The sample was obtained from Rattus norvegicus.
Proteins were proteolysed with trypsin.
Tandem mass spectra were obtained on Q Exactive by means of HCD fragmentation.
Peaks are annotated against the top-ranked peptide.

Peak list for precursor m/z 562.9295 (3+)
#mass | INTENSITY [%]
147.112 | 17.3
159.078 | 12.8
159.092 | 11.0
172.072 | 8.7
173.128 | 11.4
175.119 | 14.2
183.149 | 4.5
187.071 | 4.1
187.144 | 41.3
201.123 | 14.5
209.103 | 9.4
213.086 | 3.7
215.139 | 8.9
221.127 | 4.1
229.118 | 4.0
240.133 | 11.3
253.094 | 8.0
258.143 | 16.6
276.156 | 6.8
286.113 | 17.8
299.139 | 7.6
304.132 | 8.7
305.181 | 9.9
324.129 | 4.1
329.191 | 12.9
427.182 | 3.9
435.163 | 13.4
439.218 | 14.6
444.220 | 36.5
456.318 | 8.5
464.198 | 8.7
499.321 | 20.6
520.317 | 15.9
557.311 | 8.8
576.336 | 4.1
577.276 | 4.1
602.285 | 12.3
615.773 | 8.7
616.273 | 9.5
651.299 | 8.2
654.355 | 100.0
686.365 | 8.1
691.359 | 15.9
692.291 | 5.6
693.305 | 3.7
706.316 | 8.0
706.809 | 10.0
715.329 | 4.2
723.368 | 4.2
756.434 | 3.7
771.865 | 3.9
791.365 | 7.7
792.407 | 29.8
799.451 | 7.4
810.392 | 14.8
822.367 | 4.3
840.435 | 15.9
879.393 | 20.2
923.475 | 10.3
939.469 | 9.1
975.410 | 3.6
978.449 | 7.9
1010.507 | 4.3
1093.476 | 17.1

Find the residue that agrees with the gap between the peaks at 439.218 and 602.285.
Observed 163.067, residue mass 163.063, matched to tyrosine (Y).

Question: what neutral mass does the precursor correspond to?
Taking the proton mass 1.00728 off the m/z and then multiplying by 3 gives 1685.767 Da.

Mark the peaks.
147.112 = y1 +K | 276.156 = y2 +E | 439.218 = y3 +Y | 602.285 = y4 +Y | 822.367 = y6 +GY | 879.393 = y7 +G | 978.449 = y8 +V | 1093.476 = y9 +D | 615.773 = y10^2 +H | 651.299 = y11^2 +A | 715.329 = y12^2 +Q | 771.865 = y13^2 +I | 258.143 = b2 +(+43.01)-TI | 706.316 = b12^2 | 706.809 = y12-17^2 | 240.133 = b2-18 | 577.276 = b5-17 | 692.291 = b6-17 | 791.365 = b7-17 | 616.273 = b11-17^2 | 324.129 = int(AHD)

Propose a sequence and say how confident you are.
(+43.01)-TIQAHDVGGYYYEK, very likely, 85%

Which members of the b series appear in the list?
b2 and b12.

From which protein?
Microtubule-associated protein 1B (Map1b, P15205), residues 1888 to 1901.

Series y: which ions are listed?
y1, y2, y3, y4, y6, y7, y8, y9, y10, y11, y12 and y13.

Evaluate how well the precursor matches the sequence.
The expected m/z is 562.9301, making the error -1.1 ppm.